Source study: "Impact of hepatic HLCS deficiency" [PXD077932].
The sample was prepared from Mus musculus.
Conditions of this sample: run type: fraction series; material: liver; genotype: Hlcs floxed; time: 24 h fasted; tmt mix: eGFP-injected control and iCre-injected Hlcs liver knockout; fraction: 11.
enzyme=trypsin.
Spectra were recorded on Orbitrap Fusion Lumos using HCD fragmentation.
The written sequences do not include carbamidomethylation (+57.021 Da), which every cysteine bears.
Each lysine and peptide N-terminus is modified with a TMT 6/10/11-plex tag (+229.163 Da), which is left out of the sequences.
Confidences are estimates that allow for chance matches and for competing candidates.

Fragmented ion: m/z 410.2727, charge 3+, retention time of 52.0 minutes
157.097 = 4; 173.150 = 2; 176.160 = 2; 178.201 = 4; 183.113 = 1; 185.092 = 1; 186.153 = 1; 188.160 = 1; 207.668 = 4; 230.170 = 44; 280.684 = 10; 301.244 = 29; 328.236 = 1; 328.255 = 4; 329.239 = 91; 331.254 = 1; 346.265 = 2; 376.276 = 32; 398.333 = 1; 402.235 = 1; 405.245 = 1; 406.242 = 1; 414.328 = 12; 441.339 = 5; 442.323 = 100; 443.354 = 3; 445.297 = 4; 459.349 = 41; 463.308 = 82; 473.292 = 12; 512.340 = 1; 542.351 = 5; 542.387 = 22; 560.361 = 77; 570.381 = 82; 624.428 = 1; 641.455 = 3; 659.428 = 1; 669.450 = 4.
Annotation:
157.10: int. PS-CO
185.09: int. PS
230.17: whole tag
280.68: y3(2+)
301.24: a1
329.24: b1
376.28: y1
414.33: a2
442.32: b2
445.30: y2-H2O
463.31: y2
542.35: y3-H2O
542.39: a3
560.36: y3
570.38: b3
641.46: a4
659.43: y4
669.45: b4
Rank 1: VIQVPSK - confident, 99%
Modified residues: only the fixed ones
Explained intensity: 87%
Bonds covered: 6 of 6
Neutral mass: 1227.796 Da
Order not fixed by the main ion series: none